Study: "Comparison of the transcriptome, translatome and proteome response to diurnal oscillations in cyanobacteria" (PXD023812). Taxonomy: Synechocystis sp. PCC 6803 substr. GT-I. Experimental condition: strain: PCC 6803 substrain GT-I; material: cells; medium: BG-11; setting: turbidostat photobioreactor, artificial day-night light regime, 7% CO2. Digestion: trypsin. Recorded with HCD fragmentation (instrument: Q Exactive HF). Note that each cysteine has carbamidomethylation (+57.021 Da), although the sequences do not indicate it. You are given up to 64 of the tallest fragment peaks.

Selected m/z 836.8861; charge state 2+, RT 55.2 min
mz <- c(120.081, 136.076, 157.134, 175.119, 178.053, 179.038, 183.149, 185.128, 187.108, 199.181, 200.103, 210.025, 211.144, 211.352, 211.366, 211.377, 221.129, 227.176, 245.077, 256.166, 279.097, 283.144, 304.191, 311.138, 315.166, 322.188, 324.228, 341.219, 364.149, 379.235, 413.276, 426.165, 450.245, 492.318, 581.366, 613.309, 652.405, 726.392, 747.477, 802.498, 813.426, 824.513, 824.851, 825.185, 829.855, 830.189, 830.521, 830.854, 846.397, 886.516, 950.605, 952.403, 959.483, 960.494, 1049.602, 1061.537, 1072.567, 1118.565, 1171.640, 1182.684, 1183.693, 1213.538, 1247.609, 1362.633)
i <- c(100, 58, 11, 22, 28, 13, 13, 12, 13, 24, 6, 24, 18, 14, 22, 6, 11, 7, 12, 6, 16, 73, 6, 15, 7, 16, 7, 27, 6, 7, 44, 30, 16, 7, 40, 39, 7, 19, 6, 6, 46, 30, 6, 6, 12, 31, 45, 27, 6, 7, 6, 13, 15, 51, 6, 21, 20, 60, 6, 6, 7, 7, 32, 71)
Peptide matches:
1. FYDEGTFSIYQFR, 99%
Modifications: none; Error: +0.4 ppm; Intensity explained: 52%; Protein: Slr0869 protein (slr0869, P73765); Residues: 650-662; Species: Synechocystis sp.; Observed mass: 1671.758 Da; Order taken from the database: F1-Y2
Fragment annotation: imm(F) at 120.081; imm(Y) at 136.076; y1 at 175.119; internal-DE at 245.077; internal-YD at 279.097; a2 at 283.144; b2 at 311.138; y2 at 322.188; b3 at 426.165; y3 at 450.245; y4 at 613.309; y5 at 726.392; y6 at 813.426; y7 at 960.494; y8 at 1061.537; y9 at 1118.565; y10 at 1247.609; y11 at 1362.633